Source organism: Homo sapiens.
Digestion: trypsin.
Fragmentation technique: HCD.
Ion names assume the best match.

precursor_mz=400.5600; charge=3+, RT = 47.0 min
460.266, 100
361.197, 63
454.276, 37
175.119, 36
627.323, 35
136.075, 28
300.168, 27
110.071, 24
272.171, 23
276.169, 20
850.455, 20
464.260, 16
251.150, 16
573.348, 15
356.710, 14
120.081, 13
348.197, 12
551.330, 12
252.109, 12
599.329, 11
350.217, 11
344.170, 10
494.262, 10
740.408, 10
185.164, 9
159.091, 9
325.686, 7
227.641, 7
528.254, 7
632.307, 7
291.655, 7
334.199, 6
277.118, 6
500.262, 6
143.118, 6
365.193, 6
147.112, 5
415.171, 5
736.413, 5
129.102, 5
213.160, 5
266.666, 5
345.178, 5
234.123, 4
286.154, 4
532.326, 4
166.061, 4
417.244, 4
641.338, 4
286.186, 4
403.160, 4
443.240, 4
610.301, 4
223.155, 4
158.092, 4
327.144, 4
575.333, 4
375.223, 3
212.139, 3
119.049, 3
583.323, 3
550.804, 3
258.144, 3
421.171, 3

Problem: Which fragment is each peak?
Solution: 110.071 is imm H, 136.075 is imm Y, 158.092 is y1-NH3, 159.091 is imm W, 175.119 is y1, 185.164 is a2, 213.160 is b2, 223.155 is int. LH-CO, 251.150 is int. LH, 252.109 is int. HN, 286.154 is int. VW, 344.170 is y2-NH3, 350.217 is b3, 361.197 is y2, 365.193 is int. LHN, 415.171 is int. HNY, 443.240 is y3-NH3, 460.266 is y3, 464.260 is b4, 494.262 is y7++, 528.254 is int. LHNY, 550.804 is y8++, 573.348 is y4, 599.329 is a5, 610.301 is b5-NH3, 627.323 is b5, 736.413 is y5, 740.408 is b6, 850.455 is y6

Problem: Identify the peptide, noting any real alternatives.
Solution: VLHNYLVWR - 99%